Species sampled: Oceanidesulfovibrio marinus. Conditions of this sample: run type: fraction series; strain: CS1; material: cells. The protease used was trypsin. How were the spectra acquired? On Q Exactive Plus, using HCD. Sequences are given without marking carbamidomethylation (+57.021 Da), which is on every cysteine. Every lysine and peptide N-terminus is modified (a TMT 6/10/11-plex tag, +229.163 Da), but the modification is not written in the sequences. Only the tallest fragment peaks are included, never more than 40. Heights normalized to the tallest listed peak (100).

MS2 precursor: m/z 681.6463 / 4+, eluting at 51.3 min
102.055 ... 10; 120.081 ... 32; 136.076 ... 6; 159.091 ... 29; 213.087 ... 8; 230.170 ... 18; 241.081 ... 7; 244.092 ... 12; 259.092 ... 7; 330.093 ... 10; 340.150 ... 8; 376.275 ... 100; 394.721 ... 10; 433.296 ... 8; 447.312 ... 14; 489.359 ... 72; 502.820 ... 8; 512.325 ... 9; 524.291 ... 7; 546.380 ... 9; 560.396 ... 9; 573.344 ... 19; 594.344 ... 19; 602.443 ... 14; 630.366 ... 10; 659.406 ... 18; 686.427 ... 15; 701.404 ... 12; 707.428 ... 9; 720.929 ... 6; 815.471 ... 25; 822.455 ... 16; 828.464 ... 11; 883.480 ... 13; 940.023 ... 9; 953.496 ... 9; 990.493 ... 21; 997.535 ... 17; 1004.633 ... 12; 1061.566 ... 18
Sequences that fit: {"TIEIEPDTAARPELIDQLIK": "90%"}
Explained intensity: 52%
Cleavages seen: 9 of 19
Neutral mass: 2722.556 Da
Specificity: one end was not made by the enzyme
Order taken from the database: T1-E3, P6-L14
Annotated peaks: 102.055 (E immonium); 213.087 (int. PD); 230.170 (cleaved tag); 244.092 (int. DQ); 376.275 (y1); 489.359 (y2); 573.344 (b3); 602.443 (y3); 686.427 (b4); 815.471 (b5); 883.480 (b14++); 940.023 (b15++); 997.535 (b16++); 1061.566 (b17++)